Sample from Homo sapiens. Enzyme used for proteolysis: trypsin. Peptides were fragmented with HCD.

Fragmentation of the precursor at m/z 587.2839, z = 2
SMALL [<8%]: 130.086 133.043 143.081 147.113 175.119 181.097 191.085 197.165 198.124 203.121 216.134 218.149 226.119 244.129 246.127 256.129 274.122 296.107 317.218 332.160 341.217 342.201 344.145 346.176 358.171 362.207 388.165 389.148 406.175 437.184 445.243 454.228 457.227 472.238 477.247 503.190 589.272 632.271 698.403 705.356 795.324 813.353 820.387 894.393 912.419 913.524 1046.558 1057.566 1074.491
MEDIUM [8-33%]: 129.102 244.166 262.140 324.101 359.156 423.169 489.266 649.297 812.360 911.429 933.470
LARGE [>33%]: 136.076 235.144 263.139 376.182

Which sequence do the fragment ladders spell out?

Precursor: m/z 587.2839; charge: 2+; neutral mass: 1172.553 Da.

y-ion ladder, read starting at the C-terminus, from H2O plus a proton (19.018):
y1 147.113: +128.095 = K
y2 262.140: +115.027 = possibly D
y3 376.182: +114.042 = N
y4 489.266: +113.084 = L/I
y5 649.297: +160.031 = C(+57.02)
y6 812.360: +163.063 = Y
y7 911.429: +99.069 = V
y8 1074.491: +163.062 = Y
Last y ion to MH+: 99.07 = V

With a proton (1.007) as the starting point, the b ladder from the N-terminus reads:
b2 263.139: +262.132 = a gap that may be V + Y (this step gives no order)
b3 362.207: +99.068 = V

These singly charged ions give only part of the sequence: VYVYC[Carbamidomethyl]LN(115.027 Da)K. Mass does not tell L from I, so L stands for either.

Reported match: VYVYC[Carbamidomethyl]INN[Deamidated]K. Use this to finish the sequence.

115.027 = N[Deamidated] (calculated 115.027)
Total: 1172.554 Da calculated, 1172.553 Da from the precursor.

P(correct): 0.99
Peak identities: [(147.113, "y1"), (262.140, "y2"), (376.182, "y3"), (489.266, "y4"), (649.297, "y5"), (812.360, "y6"), (911.429, "y7"), (1074.491, "y8"), (263.139, "b2"), (362.207, "b3"), (129.102, "y1-H2O"), (130.086, "y1-NH3"), (244.129, "y2-H2O"), (358.171, "y3-H2O"), (359.156, "y3-NH3"), (472.238, "y4-NH3"), (632.271, "y5-NH3"), (235.144, "a2"), (246.127, "internal C[Carbamidomethyl]I-CO"), (274.122, "internal C[Carbamidomethyl]I"), (296.107, "internal YC[Carbamidomethyl]-CO"), (324.101, "internal YC[Carbamidomethyl]"), (388.165, "internal C[Carbamidomethyl]IN"), (423.169, "internal VYC[Carbamidomethyl]"), (437.184, "internal YC[Carbamidomethyl]I"), (503.190, "internal C[Carbamidomethyl]INN[Deamidated]"), (133.043, "immonium C(cam)"), (136.076, "immonium Y")]